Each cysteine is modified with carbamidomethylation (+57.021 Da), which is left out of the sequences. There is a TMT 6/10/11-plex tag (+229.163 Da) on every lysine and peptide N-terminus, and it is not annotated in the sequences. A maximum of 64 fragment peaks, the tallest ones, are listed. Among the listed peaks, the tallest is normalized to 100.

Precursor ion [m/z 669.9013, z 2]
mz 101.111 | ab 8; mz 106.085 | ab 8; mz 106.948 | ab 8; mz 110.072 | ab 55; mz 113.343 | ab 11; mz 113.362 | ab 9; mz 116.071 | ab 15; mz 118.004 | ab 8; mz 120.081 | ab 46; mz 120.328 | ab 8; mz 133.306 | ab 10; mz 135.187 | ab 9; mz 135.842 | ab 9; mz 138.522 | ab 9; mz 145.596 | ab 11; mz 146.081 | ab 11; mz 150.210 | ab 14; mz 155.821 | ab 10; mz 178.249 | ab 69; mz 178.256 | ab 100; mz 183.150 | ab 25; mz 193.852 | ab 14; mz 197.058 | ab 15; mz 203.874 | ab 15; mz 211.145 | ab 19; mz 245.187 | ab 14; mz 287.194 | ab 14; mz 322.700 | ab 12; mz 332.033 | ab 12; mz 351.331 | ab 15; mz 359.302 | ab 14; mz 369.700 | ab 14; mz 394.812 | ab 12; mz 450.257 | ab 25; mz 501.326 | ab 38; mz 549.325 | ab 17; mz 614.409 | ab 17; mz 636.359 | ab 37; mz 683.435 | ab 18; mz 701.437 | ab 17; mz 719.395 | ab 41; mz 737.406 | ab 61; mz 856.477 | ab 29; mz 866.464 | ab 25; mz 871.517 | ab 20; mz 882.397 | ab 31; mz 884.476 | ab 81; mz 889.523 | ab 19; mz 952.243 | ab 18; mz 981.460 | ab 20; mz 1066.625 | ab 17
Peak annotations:
| m/z | ion |
|---|---|
| 245.187 | y2 |
| 287.194 | b1 |
| 450.257 | b2 |
| 549.325 | b3 |
| 636.359 | b4 |
| 737.406 | b5 |
| 884.476 | b6 |
| 719.395 | b5-H2O |
| 866.464 | b6-H2O |
| 856.477 | a6 |
| 120.081 | immonium F |
Peptide call: GYVSTFPLLL
Match confidence: 99%
Alternatives: -
Modifications: only the fixed ones; Chemical formula: C63[13C]4H104N11[15N]O16; Calculated monoisotopic mass: 1337.7798 Da; Precursor mass error: +6.2 ppm; Matched intensity: 34%; Cleavages seen: 7 of 9; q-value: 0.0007; From protein: Uncharacterized protein (Dhaf_0992, B8FYG5); Location: 391-400; Protein's organism: Desulfitobacterium hafniense; Observed mass: 1337.788 Da; Termini: one end was not made by the enzyme; Order not shown by the fragments: P7-L8

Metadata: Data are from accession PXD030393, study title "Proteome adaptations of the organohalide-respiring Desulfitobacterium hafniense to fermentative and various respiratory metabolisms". Sampled organism(s): Desulfitobacterium hafniense DCB-2. Sample conditions: strain: DCB-2; material: cells; extract: OFF-Gel peptide fraction; fraction: 05. The proteins were cleaved with trypsin. The mass spectrometer used was Orbitrap Fusion Lumos, with HCD as the fragmentation method.